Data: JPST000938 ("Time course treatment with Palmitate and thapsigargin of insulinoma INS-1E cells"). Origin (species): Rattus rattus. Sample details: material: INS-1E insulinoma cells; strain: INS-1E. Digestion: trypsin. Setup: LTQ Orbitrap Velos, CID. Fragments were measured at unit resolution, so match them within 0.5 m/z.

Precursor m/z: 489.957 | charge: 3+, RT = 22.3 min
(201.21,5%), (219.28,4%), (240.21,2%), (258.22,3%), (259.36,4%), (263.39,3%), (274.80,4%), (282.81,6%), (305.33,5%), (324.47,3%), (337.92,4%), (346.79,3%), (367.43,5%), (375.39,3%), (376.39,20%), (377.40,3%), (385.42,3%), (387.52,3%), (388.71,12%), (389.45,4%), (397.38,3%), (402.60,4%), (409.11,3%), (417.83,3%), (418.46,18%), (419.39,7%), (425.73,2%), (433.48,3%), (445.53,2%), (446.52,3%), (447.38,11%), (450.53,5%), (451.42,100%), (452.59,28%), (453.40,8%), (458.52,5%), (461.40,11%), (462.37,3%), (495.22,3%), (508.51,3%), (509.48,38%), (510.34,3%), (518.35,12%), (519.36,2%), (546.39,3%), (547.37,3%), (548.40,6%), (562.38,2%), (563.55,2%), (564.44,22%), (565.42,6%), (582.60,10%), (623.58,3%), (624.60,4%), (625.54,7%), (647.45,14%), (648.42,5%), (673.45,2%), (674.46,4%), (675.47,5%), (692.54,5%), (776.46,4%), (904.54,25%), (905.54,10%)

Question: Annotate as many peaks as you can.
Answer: 451.42 -> y1; 564.44 -> y2; 692.54 -> y3; 376.39 -> b1; 447.38 -> b2; 518.35 -> b3; 647.45 -> b4; 776.46 -> b5; 388.71 -> b5++; 904.54 -> b6; 509.48 -> b7++; 675.47 -> y3-NH3; 377.40 -> b1 isotope; 452.59 -> y1 isotope; 519.36 -> b3 isotope; 565.42 -> y2 isotope; 648.42 -> b4 isotope; 905.54 -> b6 isotope

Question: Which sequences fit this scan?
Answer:
1) (itraq8)-AAAEEQIK(itraq8), probability 99%

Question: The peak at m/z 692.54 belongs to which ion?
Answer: m/z 692.54 is y3: the last 3 residues (QIK), charge 1+.

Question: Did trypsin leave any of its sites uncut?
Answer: No missed cleavages.

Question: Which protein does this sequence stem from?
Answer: Importin 9 (Ipo9, D4A857, Rattus norvegicus), residues 41 to 48.